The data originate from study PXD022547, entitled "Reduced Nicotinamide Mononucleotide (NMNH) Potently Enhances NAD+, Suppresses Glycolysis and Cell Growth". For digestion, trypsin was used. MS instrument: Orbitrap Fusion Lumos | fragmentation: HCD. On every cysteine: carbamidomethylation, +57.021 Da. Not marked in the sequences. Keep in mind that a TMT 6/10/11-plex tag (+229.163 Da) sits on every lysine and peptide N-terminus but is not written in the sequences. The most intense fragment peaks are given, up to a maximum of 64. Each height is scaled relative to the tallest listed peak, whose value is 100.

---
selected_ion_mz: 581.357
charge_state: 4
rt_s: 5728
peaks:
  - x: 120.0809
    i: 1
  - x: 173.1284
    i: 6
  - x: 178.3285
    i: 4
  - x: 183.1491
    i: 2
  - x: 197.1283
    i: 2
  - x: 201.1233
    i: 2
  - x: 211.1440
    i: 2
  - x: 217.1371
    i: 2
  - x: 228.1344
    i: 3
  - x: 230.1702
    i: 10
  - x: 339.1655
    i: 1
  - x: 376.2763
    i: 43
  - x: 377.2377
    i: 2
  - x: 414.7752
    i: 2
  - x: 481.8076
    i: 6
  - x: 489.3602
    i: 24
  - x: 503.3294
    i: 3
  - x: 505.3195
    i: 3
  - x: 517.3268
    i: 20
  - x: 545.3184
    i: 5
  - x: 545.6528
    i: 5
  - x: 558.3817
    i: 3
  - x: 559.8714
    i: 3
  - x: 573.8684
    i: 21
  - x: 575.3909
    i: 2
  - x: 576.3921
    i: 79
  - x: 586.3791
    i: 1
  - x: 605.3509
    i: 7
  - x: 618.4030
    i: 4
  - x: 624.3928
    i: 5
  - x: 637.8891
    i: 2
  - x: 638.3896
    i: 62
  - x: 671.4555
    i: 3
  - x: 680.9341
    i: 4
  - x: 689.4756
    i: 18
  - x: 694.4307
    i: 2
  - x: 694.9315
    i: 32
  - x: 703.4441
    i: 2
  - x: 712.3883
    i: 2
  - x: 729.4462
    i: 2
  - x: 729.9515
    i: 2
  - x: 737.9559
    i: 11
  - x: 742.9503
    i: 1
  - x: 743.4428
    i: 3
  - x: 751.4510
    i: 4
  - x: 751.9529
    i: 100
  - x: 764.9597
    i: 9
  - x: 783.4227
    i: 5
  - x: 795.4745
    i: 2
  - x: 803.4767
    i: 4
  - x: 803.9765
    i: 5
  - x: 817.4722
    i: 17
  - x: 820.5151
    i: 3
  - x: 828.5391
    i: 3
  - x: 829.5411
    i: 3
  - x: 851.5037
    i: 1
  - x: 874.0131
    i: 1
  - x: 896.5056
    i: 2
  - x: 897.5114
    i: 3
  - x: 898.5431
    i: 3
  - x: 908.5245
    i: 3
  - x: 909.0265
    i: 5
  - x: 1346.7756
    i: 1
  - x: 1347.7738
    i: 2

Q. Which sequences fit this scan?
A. FLDKALELNMLSLK - 0.99

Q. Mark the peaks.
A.
751.9529  b9++
576.3921  y3
638.3896  b7++
376.2763  y1
694.9315  b8++
489.3602  y2
573.8684  b6++
517.3268  b5++
689.4756  y4
817.4722  b10++
230.1702  whole tag
605.3509  b3
481.8076  b4++
173.1284  int LS-CO
909.0265  b12-NH3++
820.5151  y5
908.5245  b12-H2O++
228.1344  int LN
743.4428  b9-NH3++
558.3817  y3-H2O
201.1233  int LS
377.2377  b1
742.9503  b9-H2O++
874.0131  b11++
120.0809  immonium F
586.3791  int LDK

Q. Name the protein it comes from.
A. Phosphoserine aminotransferase (PSAT1, Q9Y617), residues 320 to 333.

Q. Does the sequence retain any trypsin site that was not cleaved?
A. 1 found, after K4.

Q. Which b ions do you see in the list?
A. b1, b3, b4, b5, b6, b7, b8, b9, b10 and b11.

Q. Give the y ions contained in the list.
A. y1, y2, y3, y4 and y5.